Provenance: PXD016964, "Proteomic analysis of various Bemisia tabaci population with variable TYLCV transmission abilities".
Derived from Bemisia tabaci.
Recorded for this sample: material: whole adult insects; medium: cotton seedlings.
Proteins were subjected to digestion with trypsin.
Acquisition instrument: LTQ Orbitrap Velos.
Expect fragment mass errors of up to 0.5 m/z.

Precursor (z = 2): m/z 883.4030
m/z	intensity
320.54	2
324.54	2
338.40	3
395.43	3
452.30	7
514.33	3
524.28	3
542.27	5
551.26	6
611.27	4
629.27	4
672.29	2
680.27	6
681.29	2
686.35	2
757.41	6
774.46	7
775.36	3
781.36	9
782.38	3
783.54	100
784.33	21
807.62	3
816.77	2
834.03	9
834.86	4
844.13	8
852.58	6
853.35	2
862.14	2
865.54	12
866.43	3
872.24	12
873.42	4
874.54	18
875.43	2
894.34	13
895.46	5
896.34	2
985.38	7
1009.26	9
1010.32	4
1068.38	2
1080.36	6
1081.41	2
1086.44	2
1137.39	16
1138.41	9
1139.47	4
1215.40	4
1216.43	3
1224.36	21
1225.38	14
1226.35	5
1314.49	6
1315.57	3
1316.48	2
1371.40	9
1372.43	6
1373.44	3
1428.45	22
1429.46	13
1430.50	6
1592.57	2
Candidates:
1. VTHGFSGADLTEVC(+45.99)QR (0.99)
Mods: methylthio (MMTS) blocking on C14
Elemental formula: C73H116N22O25S2
Calculated monoisotopic mass: 1764.7923 Da
Precursor error: -0.5 ppm
Bond coverage: 13 of 15
Neutral mass: 1764.791 Da
Residues the ladder does not order: C14-R16
Ions assigned:
- y(3), 452.30
- a(5), 514.33
- b(5)-18, 524.28
- b(5), 542.27
- y(4), 551.26
- b(6)-18, 611.27
- b(6), 629.27
- y(5), 680.27
- y(5) iso1, 681.29
- b(8), 757.41
- y(6), 781.36
- y(6) iso1, 782.38
- y(14)^2, 783.54
- y(15)^2, 834.03
- b(9), 872.24
- b(9) iso1, 873.42
- precursor-18^2, 874.54
- y(7), 894.34
- y(7) iso1, 895.46
- b(10), 985.38
- y(8), 1009.26
- y(8) iso1, 1010.32
- b(11)-18, 1068.38
- y(9), 1080.36
- y(9) iso1, 1081.41
- b(11), 1086.44
- y(10), 1137.39
- y(10) iso1, 1138.41
- b(12), 1215.40
- b(12) iso1, 1216.43
- y(11), 1224.36
- y(11) iso1, 1225.38
- b(13), 1314.49
- b(13) iso1, 1315.57
- y(12), 1371.40
- y(12) iso1, 1372.43
- y(13), 1428.45
- y(13) iso1, 1429.46